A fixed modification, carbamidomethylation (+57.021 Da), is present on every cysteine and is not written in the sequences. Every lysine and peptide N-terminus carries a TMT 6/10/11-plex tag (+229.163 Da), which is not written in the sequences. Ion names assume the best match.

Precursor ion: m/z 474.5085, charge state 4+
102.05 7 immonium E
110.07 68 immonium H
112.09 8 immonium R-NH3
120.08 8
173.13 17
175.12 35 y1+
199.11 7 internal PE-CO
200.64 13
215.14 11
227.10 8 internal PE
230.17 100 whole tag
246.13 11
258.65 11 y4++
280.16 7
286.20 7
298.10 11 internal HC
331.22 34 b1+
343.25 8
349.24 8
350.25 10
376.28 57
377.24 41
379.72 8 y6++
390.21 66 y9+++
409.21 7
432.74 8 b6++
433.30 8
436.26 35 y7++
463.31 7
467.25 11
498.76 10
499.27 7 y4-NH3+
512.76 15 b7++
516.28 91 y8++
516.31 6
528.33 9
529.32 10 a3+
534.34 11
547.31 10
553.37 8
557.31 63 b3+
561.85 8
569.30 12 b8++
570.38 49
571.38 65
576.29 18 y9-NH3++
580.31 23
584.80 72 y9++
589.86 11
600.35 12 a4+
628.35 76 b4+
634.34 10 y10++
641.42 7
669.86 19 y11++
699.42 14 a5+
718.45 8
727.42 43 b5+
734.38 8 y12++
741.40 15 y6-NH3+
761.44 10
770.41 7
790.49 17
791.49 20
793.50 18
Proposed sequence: TPEAVHCLLEQGRR (prob. 98%)
Modifications: only the fixed ones | Chemical formula: C77[13C]4H136N25[15N]O24S | Monoisotopic mass: 1894.0046 Da | Precursor mass error: +0.2 ppm | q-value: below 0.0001 | Organism: Felis catus | Precursor neutral mass: 1894.005 Da | Order not shown by the fragments: L9-E10, Q11-R13

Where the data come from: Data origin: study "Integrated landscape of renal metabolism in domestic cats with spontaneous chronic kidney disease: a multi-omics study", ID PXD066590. Sample species: Felis catus. Sample details: material: kidney medulla. Proteolytic enzyme: trypsin. The spectra were recorded on Orbitrap Fusion Lumos.